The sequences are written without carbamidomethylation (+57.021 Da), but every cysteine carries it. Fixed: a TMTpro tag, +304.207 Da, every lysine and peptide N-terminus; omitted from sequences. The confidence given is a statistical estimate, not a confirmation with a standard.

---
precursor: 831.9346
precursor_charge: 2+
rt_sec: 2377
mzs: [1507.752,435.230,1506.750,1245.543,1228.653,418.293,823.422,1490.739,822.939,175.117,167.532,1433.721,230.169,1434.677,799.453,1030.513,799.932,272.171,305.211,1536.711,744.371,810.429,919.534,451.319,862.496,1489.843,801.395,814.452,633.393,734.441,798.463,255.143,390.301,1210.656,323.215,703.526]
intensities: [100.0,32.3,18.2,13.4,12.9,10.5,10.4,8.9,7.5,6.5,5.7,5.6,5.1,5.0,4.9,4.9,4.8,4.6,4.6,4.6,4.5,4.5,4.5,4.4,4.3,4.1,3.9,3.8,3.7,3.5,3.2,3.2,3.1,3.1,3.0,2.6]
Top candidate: LSQTQGPPDYPR - 99%
PTMs: only the fixed ones | Elemental formula: C67[13C]7H116N18[15N]2O23 | Monoisotopic mass: 1661.8698 Da | Precursor error: -9.1 ppm | Backbone bonds with an ion: 8 of 11 | Protein: Large ribosomal subunit protein mL49 (MRPL49, Q13405) | Residues: 26-37 | Neutral mass: 1661.855 Da | Termini: one end was not made by the enzyme | Residues the ladder does not order: S2-Q3, P7-D9
Marked peaks: 435.230 (y3) | 1228.653 (b9) | 418.293 (b1) | 823.422 (parent-NH3^2+) | 822.939 (parent-H2O^2+) | 175.117 (y1) | 1030.513 (y9) | 272.171 (y2) | 744.371 (y6) | 919.534 (b6) | 862.496 (b5) | 801.395 (y7) | 633.393 (b3) | 734.441 (b4) | 255.143 (y2-NH3) | 390.301 (a1) | 1210.656 (b9-H2O)

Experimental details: Organisms in this study: Homo sapiens and Bos taurus. Experimental condition: strain: Expi293; material: cell line tryptic peptides; treatment: Tris quench. The proteins had been digested by trypsin. The mass spectrometer used was Orbitrap Ascend, with HCD as the fragmentation method.